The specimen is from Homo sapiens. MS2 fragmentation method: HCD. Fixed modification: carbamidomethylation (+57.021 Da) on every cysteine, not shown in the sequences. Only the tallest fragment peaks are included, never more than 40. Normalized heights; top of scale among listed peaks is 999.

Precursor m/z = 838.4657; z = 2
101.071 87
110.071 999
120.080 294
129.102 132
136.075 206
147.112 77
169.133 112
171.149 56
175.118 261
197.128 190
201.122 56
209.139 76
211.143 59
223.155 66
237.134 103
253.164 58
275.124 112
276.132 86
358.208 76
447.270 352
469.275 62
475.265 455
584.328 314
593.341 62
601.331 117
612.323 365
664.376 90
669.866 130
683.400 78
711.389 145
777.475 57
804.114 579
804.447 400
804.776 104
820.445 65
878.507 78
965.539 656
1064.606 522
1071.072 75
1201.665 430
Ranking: {"[Gln->pyro-Glu]-QLLHHVSTLAAFTVR": "near certain, 99%"}
Formula: C77H122N22O20
Theoretical neutral mass: 1674.9206 Da
Mass error: -2.2 ppm
Bond coverage: 8 of 14
Measured neutral mass: 1674.917 Da
Annotated peaks: 175.118 = y1 +R; 593.341 = y5; 664.376 = y6 +A; 878.507 = y8 +TL; 965.539 = y9 +S; 1064.606 = y10 +V; 1201.665 = y11 +H; 601.331 = y11^2+; 669.866 = y12^2+ +H; 475.265 = b4; 612.323 = b5 +H; 711.389 = b6 +V; 358.208 = y3-NH3; 197.128 = a2; 447.270 = a4; 584.328 = a5; 683.400 = a6; 201.122 = internal TV; 209.139 = internal HV-CO; 237.134 = internal HV; 275.124 = internal HH; 101.071 = immonium Q; 110.071 = immonium H; 120.080 = immonium F